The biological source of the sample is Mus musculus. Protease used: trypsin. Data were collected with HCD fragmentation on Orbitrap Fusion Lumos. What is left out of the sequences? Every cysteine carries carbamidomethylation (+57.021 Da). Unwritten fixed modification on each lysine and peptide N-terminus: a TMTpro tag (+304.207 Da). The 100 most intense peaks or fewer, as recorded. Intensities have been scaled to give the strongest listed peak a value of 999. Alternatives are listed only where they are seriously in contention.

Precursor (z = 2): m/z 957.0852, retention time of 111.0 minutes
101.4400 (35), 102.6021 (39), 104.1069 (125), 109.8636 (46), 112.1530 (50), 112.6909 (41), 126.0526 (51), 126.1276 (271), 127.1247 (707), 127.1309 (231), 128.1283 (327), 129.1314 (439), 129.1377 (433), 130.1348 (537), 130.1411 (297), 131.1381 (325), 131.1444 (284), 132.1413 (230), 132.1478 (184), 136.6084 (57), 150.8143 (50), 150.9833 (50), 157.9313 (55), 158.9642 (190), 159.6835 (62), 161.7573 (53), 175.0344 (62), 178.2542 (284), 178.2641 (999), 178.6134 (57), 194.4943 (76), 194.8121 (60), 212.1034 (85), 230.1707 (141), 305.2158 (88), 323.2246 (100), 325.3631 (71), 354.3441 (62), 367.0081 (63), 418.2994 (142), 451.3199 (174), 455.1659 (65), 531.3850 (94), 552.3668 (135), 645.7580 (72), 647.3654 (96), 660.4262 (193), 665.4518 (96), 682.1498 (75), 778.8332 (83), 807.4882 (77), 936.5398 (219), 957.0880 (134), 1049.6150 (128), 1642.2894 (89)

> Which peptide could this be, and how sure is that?
LLEFELAQLTK
Conf.: secure
Runners-up: nothing close

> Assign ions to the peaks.
| m/z | ion |
|---|---|
| 127.1247 | tag reporter |
| 130.1348 | tag reporter |
| 129.1314 | tag reporter |
| 129.1377 | tag reporter |
| 128.1283 | tag reporter |
| 131.1381 | tag reporter |
| 130.1411 | tag reporter |
| 131.1444 | tag reporter |
| 126.1276 | tag reporter |
| 127.1309 | tag reporter |
| 132.1413 | tag reporter |
| 936.5398 | b5 |
| 660.4262 | b3 |
| 132.1478 | tag reporter |
| 451.3199 | y1 |
| 418.2994 | b1 |
| 552.3668 | y2 |
| 957.0880 | precursor++ |
| 1049.6150 | b6 |
| 665.4518 | y3 |
| 531.3850 | b2 |
| 305.2158 | whole tag |
| 807.4882 | b4 |

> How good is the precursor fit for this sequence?
Against the calculated m/z of 957.0838, the error is +1.5 ppm.

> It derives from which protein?
Rho-associated protein kinase 1 (Rock1, P70335), residues 820 to 830.

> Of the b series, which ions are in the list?
b1, b2, b3, b4, b5 and b6.

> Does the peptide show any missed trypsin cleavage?
The peptide contains none.